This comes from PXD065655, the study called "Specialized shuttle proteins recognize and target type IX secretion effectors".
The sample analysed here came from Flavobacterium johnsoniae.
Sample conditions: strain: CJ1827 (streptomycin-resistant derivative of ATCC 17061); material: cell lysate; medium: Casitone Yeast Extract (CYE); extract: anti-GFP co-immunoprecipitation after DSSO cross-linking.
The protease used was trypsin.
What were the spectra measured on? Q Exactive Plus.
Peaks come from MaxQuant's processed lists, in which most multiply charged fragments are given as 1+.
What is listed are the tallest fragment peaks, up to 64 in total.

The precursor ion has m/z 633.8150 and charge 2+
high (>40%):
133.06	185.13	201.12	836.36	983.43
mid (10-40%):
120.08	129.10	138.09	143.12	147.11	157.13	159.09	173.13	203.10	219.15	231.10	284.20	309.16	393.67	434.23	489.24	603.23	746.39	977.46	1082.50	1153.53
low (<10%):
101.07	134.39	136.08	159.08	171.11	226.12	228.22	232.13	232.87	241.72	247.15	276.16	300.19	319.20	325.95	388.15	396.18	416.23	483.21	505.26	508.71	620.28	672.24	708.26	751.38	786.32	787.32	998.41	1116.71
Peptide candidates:
* IAVFSEN(+0.98)ADTAK (0.98)
PTMs: deamidation on N7
Precursor error: +1.2 ppm
Share of listed intensity explained: 52%
Residues whose order the peaks leave open: S5-E6, T10-A11
What each peak is: b2 = 185.13; y9 = 983.43; y8 = 836.36; y2-NH3 = 201.12; immonium F = 120.08; a2 = 157.13; y10 = 1082.50; b3 = 284.20; y1 = 147.11; y1-H2O = 129.10; internal AV-CO = 143.12; y11 = 1153.53; y4 = 434.23; y3 = 319.20; y6 = 620.28; y5 = 505.26; y9-H2O++ = 483.21; internal AV = 171.11